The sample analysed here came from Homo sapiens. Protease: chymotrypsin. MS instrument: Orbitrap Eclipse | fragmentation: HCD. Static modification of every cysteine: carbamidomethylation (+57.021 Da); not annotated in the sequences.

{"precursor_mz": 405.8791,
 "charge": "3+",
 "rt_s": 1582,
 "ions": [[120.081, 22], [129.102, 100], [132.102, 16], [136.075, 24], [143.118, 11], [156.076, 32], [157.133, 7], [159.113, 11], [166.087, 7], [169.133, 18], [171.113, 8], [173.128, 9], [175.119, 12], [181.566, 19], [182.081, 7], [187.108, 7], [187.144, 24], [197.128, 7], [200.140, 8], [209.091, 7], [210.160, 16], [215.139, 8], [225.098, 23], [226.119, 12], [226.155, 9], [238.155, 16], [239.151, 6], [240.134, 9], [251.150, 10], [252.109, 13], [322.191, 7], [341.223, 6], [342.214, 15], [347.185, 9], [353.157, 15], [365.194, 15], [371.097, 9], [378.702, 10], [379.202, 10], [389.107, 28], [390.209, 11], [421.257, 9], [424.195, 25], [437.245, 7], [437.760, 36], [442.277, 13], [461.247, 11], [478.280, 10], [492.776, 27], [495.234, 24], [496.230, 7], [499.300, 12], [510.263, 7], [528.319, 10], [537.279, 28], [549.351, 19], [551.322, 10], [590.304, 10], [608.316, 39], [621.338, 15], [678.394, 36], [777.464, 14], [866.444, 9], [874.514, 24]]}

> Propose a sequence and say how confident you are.
SHQAAIASQRF
Confidence: almost certain

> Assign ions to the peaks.
120.08 = Imm-F | 166.09 = y1 | 225.10 = b2 | 322.19 = y2 | 353.16 = b3 | 424.20 = b4 | 495.23 = b5 | 537.28 = y4 | 590.30 = b6-H2O | 608.32 = b6

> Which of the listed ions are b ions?
b2, b3, b4, b5 and b6.

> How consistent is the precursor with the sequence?
Expected m/z 405.8791; deviation -0.1 ppm.